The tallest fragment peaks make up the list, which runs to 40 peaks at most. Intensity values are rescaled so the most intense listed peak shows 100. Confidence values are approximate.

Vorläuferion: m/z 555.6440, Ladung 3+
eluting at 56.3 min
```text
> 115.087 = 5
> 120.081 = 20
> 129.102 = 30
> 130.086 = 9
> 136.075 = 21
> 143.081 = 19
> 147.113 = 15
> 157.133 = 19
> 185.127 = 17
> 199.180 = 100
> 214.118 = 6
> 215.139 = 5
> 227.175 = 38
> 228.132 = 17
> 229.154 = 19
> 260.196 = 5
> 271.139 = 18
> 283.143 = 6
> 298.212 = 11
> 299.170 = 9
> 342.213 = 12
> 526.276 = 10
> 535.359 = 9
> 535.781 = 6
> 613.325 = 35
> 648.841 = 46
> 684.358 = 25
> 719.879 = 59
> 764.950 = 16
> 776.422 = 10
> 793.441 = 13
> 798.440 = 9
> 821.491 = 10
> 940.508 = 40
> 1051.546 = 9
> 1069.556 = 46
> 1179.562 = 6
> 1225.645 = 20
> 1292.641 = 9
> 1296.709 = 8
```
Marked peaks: 115.087 (internal AA-CO), 120.081 (immonium F), 129.102 (y1-H2O), 130.086 (y1-NH3), 143.081 (internal AA), 147.113 (y1), 157.133 (internal LA-CO), 185.127 (internal LA), 199.180 (a2), 214.118 (internal AAA), 227.175 (b2), 228.132 (internal AGV), 260.196 (y2), 271.139 (internal AAAG), 298.212 (b3), 299.170 (internal AAGV), 526.276 (y8-H2O²⁺), 535.359 (y4), 613.325 (y10²⁺), 648.841 (y11²⁺), 684.358 (y12²⁺), 719.879 (y13²⁺), 776.422 (y14²⁺), 793.441 (y6), 940.508 (y7), 1051.546 (y8-H2O), 1069.556 (y8), 1225.645 (y10)
Leading candidate: LLAAAGVEFEEKFIK 99%
Mods: none; Error: -5.0 ppm; Explained intensity: 84%; Cleavages seen: 11 of 14; Order not fixed by the main ion series: G6-V7, K12-F13

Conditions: The sample analysed here came from Homo sapiens. Fragmentation type: HCD.